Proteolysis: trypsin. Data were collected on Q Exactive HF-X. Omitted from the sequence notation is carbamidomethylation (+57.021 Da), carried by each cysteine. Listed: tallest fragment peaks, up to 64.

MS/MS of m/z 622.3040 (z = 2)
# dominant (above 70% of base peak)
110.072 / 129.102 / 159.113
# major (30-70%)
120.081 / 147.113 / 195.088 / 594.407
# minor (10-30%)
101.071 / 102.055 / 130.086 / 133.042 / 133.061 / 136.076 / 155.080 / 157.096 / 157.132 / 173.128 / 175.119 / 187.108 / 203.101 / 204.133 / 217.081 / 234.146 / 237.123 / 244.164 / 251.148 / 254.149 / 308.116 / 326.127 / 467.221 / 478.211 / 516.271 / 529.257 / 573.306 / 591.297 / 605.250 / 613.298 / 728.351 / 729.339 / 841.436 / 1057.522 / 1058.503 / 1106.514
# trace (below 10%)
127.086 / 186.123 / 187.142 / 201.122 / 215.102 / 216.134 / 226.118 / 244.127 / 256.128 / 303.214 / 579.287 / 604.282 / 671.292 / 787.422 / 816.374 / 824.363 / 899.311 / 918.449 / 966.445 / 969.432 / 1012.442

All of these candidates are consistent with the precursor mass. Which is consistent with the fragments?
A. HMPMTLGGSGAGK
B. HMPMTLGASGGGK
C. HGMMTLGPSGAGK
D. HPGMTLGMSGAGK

(C)
Matched b and y ions: 4 for A, 3 for B, 10 for C and 4 for D.

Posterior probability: 90%
Fragment assignments: [(147.113, "y1+"), (204.133, "y2+"), (516.271, "y6+"), (573.306, "y7+"), (787.422, "y9+"), (1106.514, "y12+"), (195.088, "b2+"), (326.127, "b3+"), (671.292, "b6+"), (969.432, "b10+"), (129.102, "y1-H2O+"), (130.086, "y1-NH3+"), (186.123, "y2-H2O+"), (187.108, "y2-NH3+"), (308.116, "b3-H2O+"), (613.298, "parent-H2O++"), (110.072, "immonium H")]